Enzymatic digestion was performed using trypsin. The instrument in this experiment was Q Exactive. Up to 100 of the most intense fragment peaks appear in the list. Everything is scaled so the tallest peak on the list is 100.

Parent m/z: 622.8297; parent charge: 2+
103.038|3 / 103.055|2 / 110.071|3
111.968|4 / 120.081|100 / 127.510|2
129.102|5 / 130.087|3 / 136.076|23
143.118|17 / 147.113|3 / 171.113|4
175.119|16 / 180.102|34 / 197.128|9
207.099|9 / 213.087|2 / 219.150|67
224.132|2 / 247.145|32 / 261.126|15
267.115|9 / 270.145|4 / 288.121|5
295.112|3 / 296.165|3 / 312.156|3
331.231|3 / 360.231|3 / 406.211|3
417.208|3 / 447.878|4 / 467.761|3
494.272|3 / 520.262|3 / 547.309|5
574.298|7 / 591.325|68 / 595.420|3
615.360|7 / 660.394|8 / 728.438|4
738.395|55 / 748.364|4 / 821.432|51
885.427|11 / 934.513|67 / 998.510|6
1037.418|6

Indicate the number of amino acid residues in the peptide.
It contains 10 residues.

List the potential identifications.
FVIM[Oxidation]FPATFR - very strong

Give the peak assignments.
175.119 y1, 494.272 y4, 591.325 y5, 296.165 y5^2, 738.395 y6, 885.427 y7, 998.510 y8, 247.145 b2, 360.231 b3, 406.211 y3-NH3, 574.298 y5-NH3, 821.432 y7-CH4SO, 934.513 y8-CH4SO, 219.150 a2, 261.126 int IM[Oxidation], 267.115 int M[Oxidation]F-CO, 270.145 int PAT, 295.112 int M[Oxidation]F, 120.081 F immonium

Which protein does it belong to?
Uncharacterized protein (TPHV1_310012, A0A0B7GV42, Treponema phagedenis), residues 81 to 90.

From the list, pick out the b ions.
b2 and b3.

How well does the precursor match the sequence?
Theory gives m/z 622.8285; the error is then +2.0 ppm.

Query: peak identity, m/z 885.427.
The peak at m/z 885.427 is assigned to y7, which represents the last 7 residues (MFPATFR), charge 1+.